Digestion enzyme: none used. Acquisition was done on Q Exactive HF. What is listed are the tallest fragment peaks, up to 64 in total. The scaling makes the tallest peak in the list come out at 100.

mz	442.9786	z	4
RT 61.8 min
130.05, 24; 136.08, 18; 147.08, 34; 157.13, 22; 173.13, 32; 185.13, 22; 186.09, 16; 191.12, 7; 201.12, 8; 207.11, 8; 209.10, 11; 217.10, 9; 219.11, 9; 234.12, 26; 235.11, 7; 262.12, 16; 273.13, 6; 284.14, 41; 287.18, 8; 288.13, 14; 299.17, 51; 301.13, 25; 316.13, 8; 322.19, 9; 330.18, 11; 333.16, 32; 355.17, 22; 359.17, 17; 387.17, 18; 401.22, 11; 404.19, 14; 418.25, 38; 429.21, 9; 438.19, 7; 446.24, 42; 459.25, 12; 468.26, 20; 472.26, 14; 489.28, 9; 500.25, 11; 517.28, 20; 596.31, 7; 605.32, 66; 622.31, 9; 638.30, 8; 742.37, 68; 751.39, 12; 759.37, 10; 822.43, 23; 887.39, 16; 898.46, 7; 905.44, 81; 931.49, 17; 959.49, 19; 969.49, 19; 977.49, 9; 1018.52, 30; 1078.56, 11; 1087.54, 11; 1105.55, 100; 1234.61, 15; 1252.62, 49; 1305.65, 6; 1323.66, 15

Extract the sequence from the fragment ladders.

Converting the precursor at m/z 442.9786 (4+) to neutral mass gives 1767.885 Da.

Starting from water plus a proton (19.018), the y series reads from the C-terminus:
y1 147.08: +128.06 = Q
y2 284.14: +137.06 = H
y3 355.17: +71.03 = A
y4 468.26: +113.09 = L/I
y5 605.32: +137.06 = H
y6 742.37: +137.05 = H
y7 905.44: +163.07 = Y
y8 1018.52: +113.08 = L/I
y9 1105.55: +87.03 = S
y10 1252.62: +147.07 = F
y11 1323.66: +71.04 = A
Going from the last y ion to the whole peptide (MH+): 445.23 = a gap, not read here

For the b series, read from the N-terminus and start from a proton (1.007):
b2 185.13: +184.12 = perhaps A + L/I (order unknown)
b3 299.17: +114.04 = N
b4 446.24: +147.07 = F
b5 517.28: +71.04 = A

Putting the steps together: [gap 184.12]NFAFSLYHHLAHQ. This is not a full sequence. Each L may be isoleucine.

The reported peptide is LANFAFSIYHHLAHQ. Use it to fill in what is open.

184.12: LA, 184.121 by calculation
Peptide mass: 1767.885 Da (calculated).

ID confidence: 99%
Fragment assignments: {"1105.55": "y9", "905.44": "y7", "742.37": "y6", "605.32": "y5", "299.17": "b3", "1252.62": "y10", "446.24": "b4", "284.14": "y2", "418.25": "a4", "147.08": "y1", "173.13": "internal-SI-CO", "333.16": "internal-ANF", "1018.52": "y8", "234.12": "internal-NF-CO", "301.13": "internal-YH", "130.05": "y1-NH3", "355.17": "y3", "185.13": "b2", "157.13": "a2", "517.28": "b5", "468.26": "y4", "136.08": "Y immonium", "262.12": "internal-NF", "186.09": "internal-AN", "1234.61": "y10-H2O", "1323.66": "y11", "404.19": "internal-ANFA", "459.25": "internal-HHLA", "209.10": "internal-AH", "1087.54": "y9-H2O", "500.25": "b5-NH3", "322.19": "internal-HLA", "217.10": "internal-FS-H2O", "219.11": "internal-FA", "429.21": "b4-NH3", "489.28": "a5", "201.12": "internal-SI", "207.11": "internal-FS-CO", "191.12": "internal-FA-CO", "438.19": "internal-YHH", "235.11": "internal-FS", "1305.65": "y11-H2O", "273.13": "internal-YH-CO"}